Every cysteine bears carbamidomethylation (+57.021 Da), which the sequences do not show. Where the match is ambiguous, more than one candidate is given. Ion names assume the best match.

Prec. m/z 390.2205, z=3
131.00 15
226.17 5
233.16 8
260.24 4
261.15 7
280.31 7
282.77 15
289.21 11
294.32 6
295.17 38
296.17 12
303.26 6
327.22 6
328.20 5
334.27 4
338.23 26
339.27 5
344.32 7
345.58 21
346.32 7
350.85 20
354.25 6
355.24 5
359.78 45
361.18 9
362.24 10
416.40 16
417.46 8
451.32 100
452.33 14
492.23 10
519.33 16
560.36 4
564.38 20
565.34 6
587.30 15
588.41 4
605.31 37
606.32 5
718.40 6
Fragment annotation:
ion	m/z
y(2)	338.23
y(3)	451.32
y(3)++	226.17
y(4)	564.38
y(4)++	282.77
b(4)	492.23
b(5)	605.31
b(5)++	303.26
b(6)	718.40
b(6)++	359.78
b(7)++	416.40
b(5)-H2O	587.30
b(5)-H2O++	294.32
b(6)-H2O++	350.85
y(3) isotope	452.33
y(4) isotope	565.34
b(5)-H2O isotope	588.41
b(5) isotope	606.32
Best hit: EHPQILLYR
Confidence: 99%
Alternative assignments: none in contention
Calculated mass: 1167.6400 Da; Precursor mass error: -0.3 ppm; Matched intensity: 62%; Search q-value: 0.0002; Protein's organism: Trypanosoma cruzi; Observed mass: 1167.640 Da

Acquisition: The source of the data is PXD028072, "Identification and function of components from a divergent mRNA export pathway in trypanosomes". The sample was obtained from Trypanosoma cruzi Dm28c. Proteins were proteolysed with trypsin. Spectra were acquired on LTQ Orbitrap XL ETD. MS2 resolution: low (0.5 m/z tolerance).